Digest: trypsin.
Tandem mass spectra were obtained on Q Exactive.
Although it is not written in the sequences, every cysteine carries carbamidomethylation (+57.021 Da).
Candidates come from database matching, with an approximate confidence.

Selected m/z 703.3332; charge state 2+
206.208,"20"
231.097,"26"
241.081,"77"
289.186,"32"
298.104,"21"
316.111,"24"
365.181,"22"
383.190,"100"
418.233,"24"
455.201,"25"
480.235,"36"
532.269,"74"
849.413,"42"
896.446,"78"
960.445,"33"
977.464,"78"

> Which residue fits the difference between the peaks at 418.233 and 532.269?
Observed 114.036, residue mass 114.043, matched to asparagine (N).

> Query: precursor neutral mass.
Subtract 1.00728 from the m/z and multiply the result by 2: 1404.652 Da.

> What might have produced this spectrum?
EEGIQM(+15.99)GLNEAAK
Chance of being right: 99%

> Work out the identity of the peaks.
977.46: y9
241.08: b2-H2O
532.27: y5
849.41: y8
480.24: y9-H2O++
960.45: y9-NH3
289.19: y3
231.10: a2
316.11: b3
418.23: y4
298.10: b3-H2O